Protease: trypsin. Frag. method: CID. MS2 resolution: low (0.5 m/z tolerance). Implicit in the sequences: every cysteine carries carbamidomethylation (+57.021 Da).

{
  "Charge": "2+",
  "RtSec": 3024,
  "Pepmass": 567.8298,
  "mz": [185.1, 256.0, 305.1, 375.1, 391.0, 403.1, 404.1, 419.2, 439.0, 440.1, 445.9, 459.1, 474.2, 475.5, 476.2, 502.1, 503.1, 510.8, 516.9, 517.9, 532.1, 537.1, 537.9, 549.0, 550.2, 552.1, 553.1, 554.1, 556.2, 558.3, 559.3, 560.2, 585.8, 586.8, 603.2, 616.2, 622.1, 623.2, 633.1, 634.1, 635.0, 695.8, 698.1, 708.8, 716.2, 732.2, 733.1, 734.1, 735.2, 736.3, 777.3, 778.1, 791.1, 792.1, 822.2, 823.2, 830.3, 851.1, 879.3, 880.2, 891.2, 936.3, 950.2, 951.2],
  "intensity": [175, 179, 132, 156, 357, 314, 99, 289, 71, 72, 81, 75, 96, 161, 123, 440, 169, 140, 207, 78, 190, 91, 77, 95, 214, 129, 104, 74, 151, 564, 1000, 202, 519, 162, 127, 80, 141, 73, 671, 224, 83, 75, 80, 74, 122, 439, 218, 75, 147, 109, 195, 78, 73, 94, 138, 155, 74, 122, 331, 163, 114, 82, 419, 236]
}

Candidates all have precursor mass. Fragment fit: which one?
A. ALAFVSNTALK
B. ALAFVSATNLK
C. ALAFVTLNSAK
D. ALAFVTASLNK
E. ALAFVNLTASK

Pick C, ALAFVTLNSAK.

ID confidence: secure, 99%
Peaks accounted for:
305.1: y3 +SAK
419.2: y4 +N
532.1: y5 +L
633.1: y6 +T
732.2: y7 +V
879.3: y8 +F
440.1: y8++
950.2: y9 +A
185.1: b2 +AL
256.0: b3 +A
403.1: b4 +F
502.1: b5 +V
603.2: b6 +T
716.2: b7 +L
830.3: b8 +N
616.2: y6-NH3
698.1: b7-H2O
375.1: a4
404.1: b4 iso1
503.1: b5 iso1
634.1: y6 iso1
733.1: y7 iso1
880.2: y8 iso1
951.2: y9 iso1